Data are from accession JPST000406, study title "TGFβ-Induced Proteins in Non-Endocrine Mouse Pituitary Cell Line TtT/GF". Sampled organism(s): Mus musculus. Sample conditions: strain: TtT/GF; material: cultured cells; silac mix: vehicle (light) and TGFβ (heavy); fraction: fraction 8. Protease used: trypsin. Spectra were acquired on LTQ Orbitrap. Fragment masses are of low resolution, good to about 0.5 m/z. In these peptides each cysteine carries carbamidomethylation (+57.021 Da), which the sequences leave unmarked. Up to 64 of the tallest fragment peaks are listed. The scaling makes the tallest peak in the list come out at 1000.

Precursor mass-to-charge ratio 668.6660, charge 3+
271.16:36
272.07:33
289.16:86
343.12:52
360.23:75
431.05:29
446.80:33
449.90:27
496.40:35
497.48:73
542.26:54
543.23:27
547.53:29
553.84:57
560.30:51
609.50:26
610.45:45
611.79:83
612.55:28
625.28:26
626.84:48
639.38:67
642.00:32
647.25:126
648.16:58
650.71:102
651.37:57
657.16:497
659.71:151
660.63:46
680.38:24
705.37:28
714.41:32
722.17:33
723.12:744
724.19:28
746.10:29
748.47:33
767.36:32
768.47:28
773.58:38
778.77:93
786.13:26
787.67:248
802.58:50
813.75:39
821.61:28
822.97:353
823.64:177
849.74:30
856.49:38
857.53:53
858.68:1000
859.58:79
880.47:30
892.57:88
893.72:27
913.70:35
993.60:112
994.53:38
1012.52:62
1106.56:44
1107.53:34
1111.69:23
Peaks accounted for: 496.40 is y4, 748.47 is y6, 892.57 is y8, 993.60 is y9, 553.84 is y10 2+, 610.45 is y11 2+, 723.12 is y13 2+, 787.67 is y14 2+, 822.97 is y15 2+, 858.68 is y16 2+, 289.16 is b2, 360.23 is b3, 560.30 is b5, 657.16 is b6, 778.77 is y14-H2O 2+, 271.16 is b2-H2O, 542.26 is b5-H2O, 639.38 is b6-H2O, 767.36 is b7-H2O, 880.47 is b8-H2O, 893.72 is y8 M+1
Possible identities:
#1 CQAAEPQIITGSHDTTIR(+6) (prob. 99%)
Mods: a heavy SILAC label on R18 | Precursor error: -3.8 ppm | Cleavages seen: 11 of 17 | Organism: Mus musculus | Neutral mass: 2002.976 Da | Stretches of unproven order: C1-Q2, G11-S12, H13-D14, T15-R18